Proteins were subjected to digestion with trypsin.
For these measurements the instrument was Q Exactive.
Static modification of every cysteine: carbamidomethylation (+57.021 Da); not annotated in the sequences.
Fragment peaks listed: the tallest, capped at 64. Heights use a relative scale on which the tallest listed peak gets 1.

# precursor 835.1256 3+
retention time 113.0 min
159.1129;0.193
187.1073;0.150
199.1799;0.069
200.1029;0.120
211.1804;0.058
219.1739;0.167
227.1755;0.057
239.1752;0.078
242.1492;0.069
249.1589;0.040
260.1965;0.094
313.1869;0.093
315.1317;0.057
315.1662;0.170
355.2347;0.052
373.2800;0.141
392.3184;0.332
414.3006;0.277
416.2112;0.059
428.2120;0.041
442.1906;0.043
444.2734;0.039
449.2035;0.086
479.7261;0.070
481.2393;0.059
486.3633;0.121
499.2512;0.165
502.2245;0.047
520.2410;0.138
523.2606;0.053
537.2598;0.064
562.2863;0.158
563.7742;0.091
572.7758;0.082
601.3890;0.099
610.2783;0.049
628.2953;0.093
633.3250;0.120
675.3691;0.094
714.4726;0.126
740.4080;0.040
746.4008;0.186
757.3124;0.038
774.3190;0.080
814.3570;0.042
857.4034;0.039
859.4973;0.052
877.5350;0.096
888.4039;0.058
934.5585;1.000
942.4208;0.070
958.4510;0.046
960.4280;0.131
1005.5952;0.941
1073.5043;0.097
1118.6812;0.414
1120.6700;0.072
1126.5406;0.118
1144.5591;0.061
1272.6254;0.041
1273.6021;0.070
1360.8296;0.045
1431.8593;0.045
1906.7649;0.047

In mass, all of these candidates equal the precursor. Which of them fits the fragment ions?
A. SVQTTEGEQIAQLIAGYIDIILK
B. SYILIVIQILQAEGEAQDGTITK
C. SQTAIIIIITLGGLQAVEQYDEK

Option A, SVQTTEGEQIAQLIAGYIDIILK.

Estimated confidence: secure, 99%
Explained peaks: a2 = 159.1129 | b2 = 187.1073 | int(LI-28) = 199.1799 | int(AQ) = 200.1029 | int(LI) = 227.1755 | int(QI) = 242.1492 | y2 = 260.1965 | int(QIA) = 313.1869 | int(GEQ) = 315.1317 | b3 = 315.1662 | int(QLI) = 355.2347 | y3 = 373.2800 | b4 = 416.2112 | int(GEQI) = 428.2120 | int(GYID) = 449.2035 | y4 = 486.3633 | b5-18 = 499.2512 | y5 = 601.3890 | b6-18 = 628.2953 | y6 = 714.4726 | b8-18 = 814.3570 | y7 = 877.5350 | y8 = 934.5585 | b9-18 = 942.4208 | b9 = 960.4280 | y9 = 1005.5952 | b10 = 1073.5043 | y10 = 1118.6812 | b11-18 = 1126.5406 | b11 = 1144.5591